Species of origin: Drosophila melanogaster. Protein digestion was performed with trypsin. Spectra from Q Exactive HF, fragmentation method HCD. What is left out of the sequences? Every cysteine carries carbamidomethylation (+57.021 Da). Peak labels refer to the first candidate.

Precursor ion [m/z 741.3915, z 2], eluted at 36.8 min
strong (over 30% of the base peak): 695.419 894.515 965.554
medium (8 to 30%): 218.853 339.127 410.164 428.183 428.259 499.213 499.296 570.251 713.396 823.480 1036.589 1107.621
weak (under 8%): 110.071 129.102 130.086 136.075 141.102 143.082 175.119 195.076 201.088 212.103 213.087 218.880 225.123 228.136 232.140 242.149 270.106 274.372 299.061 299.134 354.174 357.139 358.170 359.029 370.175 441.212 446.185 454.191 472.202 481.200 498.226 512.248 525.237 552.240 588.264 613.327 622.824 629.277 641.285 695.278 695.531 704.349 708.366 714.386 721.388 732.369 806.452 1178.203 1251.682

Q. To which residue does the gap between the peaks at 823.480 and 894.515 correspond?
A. For a gap of 71.035, the match is alanine (A), with residue mass 71.037.

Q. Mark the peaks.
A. 143.08 is internal AA; 175.12 is y1+; 213.09 is b2-H2O+; 232.14 is y2+; 270.11 is b3-H2O+; 357.14 is b4-H2O+; 428.18 is b5-H2O+; 428.26 is y4+; 446.19 is b5+; 499.21 is b6-H2O+; 499.30 is y5+; 570.25 is b7-H2O+; 588.26 is b7+; 641.29 is b8-H2O+; 695.42 is y7+; 806.45 is y8-NH3+; 823.48 is y8+; 894.52 is y9+; 965.55 is y10+; 1036.59 is y11+; 1107.62 is y12+; 1251.68 is y14+

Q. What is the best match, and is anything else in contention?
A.
* ETGSAAAAQPVAPVGR	firm

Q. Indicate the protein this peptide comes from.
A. RE23670p (Dmel\CG10914, Q8SZ15), residues 365 to 380.

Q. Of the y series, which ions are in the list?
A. y1, y2, y4, y5, y7, y8, y9, y10, y11, y12 and y14.